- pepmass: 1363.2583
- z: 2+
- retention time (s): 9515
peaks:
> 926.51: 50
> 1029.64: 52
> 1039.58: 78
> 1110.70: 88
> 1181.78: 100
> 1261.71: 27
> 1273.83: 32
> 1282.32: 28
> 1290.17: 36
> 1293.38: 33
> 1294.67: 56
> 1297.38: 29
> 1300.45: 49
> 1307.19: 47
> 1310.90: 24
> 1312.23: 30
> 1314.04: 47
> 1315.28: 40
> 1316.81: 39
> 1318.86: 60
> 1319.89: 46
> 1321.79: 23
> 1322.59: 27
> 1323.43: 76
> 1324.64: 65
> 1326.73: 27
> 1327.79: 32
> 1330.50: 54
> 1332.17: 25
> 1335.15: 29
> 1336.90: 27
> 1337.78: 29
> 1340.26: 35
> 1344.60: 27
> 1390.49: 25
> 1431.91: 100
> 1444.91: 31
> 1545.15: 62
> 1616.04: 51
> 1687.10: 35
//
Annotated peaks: b6 (926.51), y7 (1029.64), b7 (1039.58), b8 (1110.70), b9 (1181.78), b10 (1294.67), y12 (1431.91), y13 (1545.15), y14 (1616.04), y15 (1687.10)
Leading candidate: (tmt)-YVASYLLAALGGNSSPSAK(ac)DIK(tmt)
Chance of being right: 0.90
Other contenders: n/a
Elemental formula: C118[13C]8H203N27[15N]2O37; Calculated mass: 2724.5104 Da; Share of listed intensity explained: 38%; Backbone bonds with an ion: 6 of 21; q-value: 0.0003; Protein match: Large ribosomal subunit protein P2 (RPLP2, P05387); Position in protein: 3-24; Organism: Homo sapiens; Measured neutral mass: 2724.502 Da

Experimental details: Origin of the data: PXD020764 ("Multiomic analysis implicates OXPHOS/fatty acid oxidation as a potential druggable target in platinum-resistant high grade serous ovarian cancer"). The sample comes from Homo sapiens. The protease here was trypsin. The measurements used Orbitrap Fusion as the mass spectrometer and CID for fragmentation. The fragment scans are low resolution (about ±0.5 m/z).